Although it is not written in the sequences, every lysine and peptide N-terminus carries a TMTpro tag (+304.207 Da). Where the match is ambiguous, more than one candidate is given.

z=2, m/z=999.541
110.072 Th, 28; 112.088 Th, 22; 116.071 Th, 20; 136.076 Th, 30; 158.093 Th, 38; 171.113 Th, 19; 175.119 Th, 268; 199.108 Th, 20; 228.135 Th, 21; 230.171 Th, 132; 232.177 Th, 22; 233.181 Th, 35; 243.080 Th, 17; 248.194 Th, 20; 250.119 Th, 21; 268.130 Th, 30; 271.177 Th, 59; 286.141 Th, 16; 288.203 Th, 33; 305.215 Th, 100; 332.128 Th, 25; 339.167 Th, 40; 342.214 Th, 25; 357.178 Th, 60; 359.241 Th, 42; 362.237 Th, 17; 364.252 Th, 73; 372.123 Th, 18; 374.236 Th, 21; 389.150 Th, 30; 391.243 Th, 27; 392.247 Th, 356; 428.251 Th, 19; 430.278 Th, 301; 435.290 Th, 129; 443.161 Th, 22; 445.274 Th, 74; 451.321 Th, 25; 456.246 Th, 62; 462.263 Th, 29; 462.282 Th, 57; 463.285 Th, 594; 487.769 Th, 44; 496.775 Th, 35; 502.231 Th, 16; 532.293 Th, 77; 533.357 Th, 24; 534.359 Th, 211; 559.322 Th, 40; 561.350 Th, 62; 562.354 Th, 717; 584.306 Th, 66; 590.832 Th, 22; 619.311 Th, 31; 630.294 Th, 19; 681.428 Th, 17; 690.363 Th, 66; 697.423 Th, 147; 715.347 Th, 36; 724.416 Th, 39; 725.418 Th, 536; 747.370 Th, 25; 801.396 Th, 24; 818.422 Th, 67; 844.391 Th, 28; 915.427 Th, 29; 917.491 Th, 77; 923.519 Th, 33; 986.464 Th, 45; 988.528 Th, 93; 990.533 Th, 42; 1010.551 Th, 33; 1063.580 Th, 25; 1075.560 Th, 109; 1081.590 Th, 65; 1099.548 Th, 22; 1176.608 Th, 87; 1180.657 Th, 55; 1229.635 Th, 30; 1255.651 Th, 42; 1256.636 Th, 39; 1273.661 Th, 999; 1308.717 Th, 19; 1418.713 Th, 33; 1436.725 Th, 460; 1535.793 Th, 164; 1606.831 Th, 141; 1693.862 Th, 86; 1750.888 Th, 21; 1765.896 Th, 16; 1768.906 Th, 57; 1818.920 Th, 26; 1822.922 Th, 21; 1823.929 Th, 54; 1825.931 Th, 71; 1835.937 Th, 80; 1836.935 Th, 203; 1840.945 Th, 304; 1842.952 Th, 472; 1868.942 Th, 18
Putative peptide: SAVYPTSAVQMEAALR [near certain]
Mods: only the fixed ones; Molecular formula: C81[13C]7H145N21[15N]2O27S; Calculated mass: 1997.0577 Da; Share of listed intensity explained: 73%; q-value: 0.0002; Species: Mus musculus; Neutral mass: 1997.067 Da; Order not fixed by the main ion series: none
Peak identities:
| m/z | ion |
|---|---|
| 175.119 | y1 |
| 288.203 | y2 |
| 359.241 | y3 |
| 430.278 | y4 |
| 559.322 | y5 |
| 690.363 | y6 |
| 818.422 | y7 |
| 917.491 | y8 |
| 988.528 | y9 |
| 1075.560 | y10 |
| 1176.608 | y11 |
| 1273.661 | y12 |
| 1436.725 | y13 |
| 1535.793 | y14 |
| 1606.831 | y15 |
| 392.247 | b1 |
| 463.285 | b2 |
| 562.354 | b3 |
| 725.418 | b4 |
| 923.519 | b6 |
| 1010.551 | b7 |
| 1081.590 | b8 |
| 1180.657 | b9 |
| 1308.717 | b10 |
| 158.093 | y1-NH3 |
| 271.177 | y2-NH3 |
| 342.214 | y3-NH3 |
| 801.396 | y7-NH3 |
| 1255.651 | y12-H2O |
| 1256.636 | y12-NH3 |
| 1418.713 | y13-H2O |
| 445.274 | b2-H2O |
| 1063.580 | b8-H2O |
| 1693.862 | b14-NH3 |
| 364.252 | a1 |
| 435.290 | a2 |
| 534.359 | a3 |
| 697.423 | a4 |
| 990.533 | precursor-H2O++ |
| 171.113 | int(AV) |
| 199.108 | int(PT) |
| 228.135 | int(VQ) |
| 268.130 | int(PTS-H2O) |
| 286.141 | int(PTS) |
| 332.128 | int(MEA) |
| 357.178 | int(PTSA) |
| 389.150 | int(QME) |
| 456.246 | int(PTSAV) |
| 584.306 | int(PTSAVQ) |
| 112.088 | immonium R-NH3 |
| 136.076 | immonium Y |
| 305.215 | tag ion |

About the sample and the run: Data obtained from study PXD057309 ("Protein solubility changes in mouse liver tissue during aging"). The specimen is from Mus musculus. Sample conditions: run type: fraction series; material: liver; fraction: 40. Digested with trypsin. Peptides were fragmented with HCD and the spectra were recorded on Orbitrap Exploris 480.